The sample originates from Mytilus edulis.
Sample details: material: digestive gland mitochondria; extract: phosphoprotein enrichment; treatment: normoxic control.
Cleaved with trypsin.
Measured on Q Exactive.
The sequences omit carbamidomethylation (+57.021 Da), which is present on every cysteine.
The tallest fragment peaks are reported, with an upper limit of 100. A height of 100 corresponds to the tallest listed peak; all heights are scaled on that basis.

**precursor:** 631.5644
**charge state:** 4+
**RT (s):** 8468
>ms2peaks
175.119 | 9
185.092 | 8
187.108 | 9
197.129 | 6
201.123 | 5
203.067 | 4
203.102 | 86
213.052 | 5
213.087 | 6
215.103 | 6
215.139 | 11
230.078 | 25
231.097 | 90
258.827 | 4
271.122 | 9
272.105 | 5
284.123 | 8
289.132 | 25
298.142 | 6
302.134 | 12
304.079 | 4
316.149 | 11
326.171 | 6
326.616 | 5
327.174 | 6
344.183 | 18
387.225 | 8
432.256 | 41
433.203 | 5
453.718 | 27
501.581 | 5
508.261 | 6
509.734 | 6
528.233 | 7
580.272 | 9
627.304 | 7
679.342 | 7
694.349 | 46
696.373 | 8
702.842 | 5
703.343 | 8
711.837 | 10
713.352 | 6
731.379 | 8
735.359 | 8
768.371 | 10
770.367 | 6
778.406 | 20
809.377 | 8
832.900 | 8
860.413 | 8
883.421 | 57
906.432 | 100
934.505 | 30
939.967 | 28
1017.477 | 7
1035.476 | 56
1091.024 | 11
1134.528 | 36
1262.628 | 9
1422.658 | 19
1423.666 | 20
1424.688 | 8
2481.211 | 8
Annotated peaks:
y1+ 175.119
y3+ 432.256
y5+ 694.349
y6+ 809.377
y7+ 906.432
y7++ 453.718
y8+ 1035.476
y9+ 1134.528
y10+ 1262.628
y11+ 1422.658
y11++ 711.837
y12++ 768.371
y13++ 832.900
y14++ 883.421
y15++ 939.967
b2+ 231.097
b3+ 344.183
y8-NH3++ 509.734
b2-H2O+ 213.087
b3-H2O+ 326.171
b5-H2O+ 528.233
a2+ 203.102
precursor-NH3++++ 627.304
int DV-CO 187.108
int LT-H2O 197.129
int LS 201.123
int SD 203.067
int DV 215.103
int LT 215.139
int SDV-H2O 284.123
int CK 289.132
int LSD-H2O 298.142
int SDV 302.134
int LSD 316.149
y11+ 13C 1423.666
Ranked matches: {"TELSDVLTEICKVEPDFDKER": 0.99}
PTMs: only the fixed ones; Elemental formula: C108H175N27O40S; Precursor mass error: +3.0 ppm; Observed mass: 2522.228 Da; Order not fixed by the main ion series: T1-E2, S4-V6, F17-D18, K19-E20